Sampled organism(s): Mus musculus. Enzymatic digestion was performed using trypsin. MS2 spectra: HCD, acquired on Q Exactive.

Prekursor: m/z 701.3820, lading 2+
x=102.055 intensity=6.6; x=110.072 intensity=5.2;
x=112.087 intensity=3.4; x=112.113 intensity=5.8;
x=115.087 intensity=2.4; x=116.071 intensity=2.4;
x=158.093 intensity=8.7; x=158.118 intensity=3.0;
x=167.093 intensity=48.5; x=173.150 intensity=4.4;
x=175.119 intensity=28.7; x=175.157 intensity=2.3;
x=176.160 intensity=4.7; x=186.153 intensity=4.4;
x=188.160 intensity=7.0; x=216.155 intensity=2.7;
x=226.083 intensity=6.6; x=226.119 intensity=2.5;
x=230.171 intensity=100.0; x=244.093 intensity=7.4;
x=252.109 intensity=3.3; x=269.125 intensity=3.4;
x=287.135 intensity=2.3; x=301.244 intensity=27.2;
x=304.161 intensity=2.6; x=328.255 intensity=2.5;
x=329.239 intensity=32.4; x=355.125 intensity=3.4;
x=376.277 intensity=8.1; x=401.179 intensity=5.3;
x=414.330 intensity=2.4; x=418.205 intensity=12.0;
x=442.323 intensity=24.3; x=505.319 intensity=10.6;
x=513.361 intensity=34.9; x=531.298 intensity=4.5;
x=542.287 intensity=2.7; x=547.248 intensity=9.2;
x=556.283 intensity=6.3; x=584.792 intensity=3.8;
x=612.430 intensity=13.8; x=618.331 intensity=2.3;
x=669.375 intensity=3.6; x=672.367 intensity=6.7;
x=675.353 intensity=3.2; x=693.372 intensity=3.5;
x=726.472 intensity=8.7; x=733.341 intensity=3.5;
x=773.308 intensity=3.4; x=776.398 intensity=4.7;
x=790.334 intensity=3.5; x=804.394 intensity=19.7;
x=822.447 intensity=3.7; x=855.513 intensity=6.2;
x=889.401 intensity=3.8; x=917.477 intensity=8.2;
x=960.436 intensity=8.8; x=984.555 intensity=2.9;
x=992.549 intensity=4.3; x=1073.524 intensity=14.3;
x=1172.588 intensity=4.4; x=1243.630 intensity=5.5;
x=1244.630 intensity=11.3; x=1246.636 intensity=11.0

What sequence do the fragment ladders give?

Charge 2+ and m/z 701.3820 put the neutral mass of the precursor at 1400.749 Da.

Reading from the C-terminal end, the y series starts at water plus a proton (19.018):
y1 175.119: +156.101 = R
y2 304.161: +129.042 = E
y3 418.205: +114.044 = N
y4 547.248: +129.043 = E
y6 790.334: +243.086 = a gap (could be D + Q, or E + N, or G + W, in either order)
y7 889.401: +99.067 = V
y8 960.436: +71.035 = A
y9 1073.524: +113.088 = L/I
From: last y ion; to: whole peptide (MH+); difference: 328.23 = V with the terminal +229.16

b-ion ladder, read starting at the N-terminus, from a single proton (1.007):
b1 329.239: +328.232 = V with the terminal +229.16
b2 442.323: +113.084 = L/I
b3 513.361: +71.038 = A
b4 612.430: +99.069 = V
b5 726.472: +114.042 = N
b6 855.513: +129.041 = maybe E
b7 984.555: +129.042 = E
Step from the last b ion to MH+ less water: 399.19 = a gap (residues unknown)

Together the steps give (+229.16)-VLAVN[129.041 Da]ENER, with each open stretch written as its mass. Read L as L or I.

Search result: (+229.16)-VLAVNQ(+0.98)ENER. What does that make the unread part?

Q(+0.98) weighs 129.043, for the gap of 129.041.
Its calculated mass is 1400.746 Da, and the precursor gives 1400.749.

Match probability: 0.98
Annotation: 175.12 is y(1) | 304.16 is y(2) | 418.21 is y(3) | 547.25 is y(4) | 790.33 is y(6) | 889.40 is y(7) | 960.44 is y(8) | 1073.52 is y(9) | 329.24 is b(1) | 442.32 is b(2) | 513.36 is b(3) | 612.43 is b(4) | 726.47 is b(5) | 855.51 is b(6) | 984.56 is b(7) | 158.09 is y(1)-NH3 | 287.14 is y(2)-NH3 | 401.18 is y(3)-NH3 | 773.31 is y(6)-NH3 | 301.24 is a(1) | 414.33 is a(2) | 244.09 is internal-NQ(+0.98) | 102.06 is Imm-E | 112.09 is Imm-R-NH3 | 230.17 is whole tag